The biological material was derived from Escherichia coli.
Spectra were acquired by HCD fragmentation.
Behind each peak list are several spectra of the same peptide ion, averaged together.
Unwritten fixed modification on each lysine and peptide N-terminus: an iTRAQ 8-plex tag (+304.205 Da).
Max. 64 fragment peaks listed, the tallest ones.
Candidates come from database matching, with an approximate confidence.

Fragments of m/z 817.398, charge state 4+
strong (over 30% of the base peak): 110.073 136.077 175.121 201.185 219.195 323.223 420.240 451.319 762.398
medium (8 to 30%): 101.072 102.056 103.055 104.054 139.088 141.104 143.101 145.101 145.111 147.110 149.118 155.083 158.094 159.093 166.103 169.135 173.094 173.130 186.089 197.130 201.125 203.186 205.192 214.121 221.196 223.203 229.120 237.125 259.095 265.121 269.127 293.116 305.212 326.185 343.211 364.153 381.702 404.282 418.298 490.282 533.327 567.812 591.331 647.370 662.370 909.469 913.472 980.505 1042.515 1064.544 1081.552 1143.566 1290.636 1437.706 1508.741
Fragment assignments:
| m/z | ion |
|---|---|
| 175.121 | y1 +R |
| 343.211 | y3 +PA |
| 490.282 | y4 +F |
| 591.331 | y5 +T |
| 662.370 | y6 +A |
| 913.472 | y8 +HN |
| 1042.515 | y9 +E |
| 1143.566 | y10 +T |
| 1290.636 | y11 +F |
| 1437.706 | y12 +F |
| 1508.741 | y13 +A |
| 420.240 | b1 +D |
| 533.327 | b2 +L |
| 647.370 | b3 +N |
| 762.398 | b4 +D |
| 909.469 | b5 +F |
| 980.505 | b6 +A |
| 1081.552 | b7 +T |
| 158.094 | y1-NH3 |
| 326.185 | y3-NH3 |
| 145.101 | internal AT-CO |
| 155.083 | internal AT-H2O |
| 173.094 | internal AT |
| 173.130 | internal TV-CO |
| 186.089 | internal NA |
| 201.125 | internal TV |
| 214.121 | internal VN |
| 237.125 | internal TY-CO |
| 265.121 | internal TY |
| 293.116 | internal YE |
| 364.153 | internal YEA |
| 102.056 | imm E |
| 110.073 | imm H |
| 136.077 | imm Y |
| 305.212 | tag ion |
Top hit: DLNDFATVNATYEAFFTEHNATFPAR
Posterior probability: 99%
Mods: only the fixed ones
Formula: C141[13C]7H212N37[15N]O46
Calculated monoisotopic mass: 3265.5623 Da
Matched intensity: 61%
Cleavages seen: 18 of 25
Protein match: 2-iminobutanoate/2-iminopropanoate deaminase (ridA, P0AF93)
Protein's organism: Escherichia coli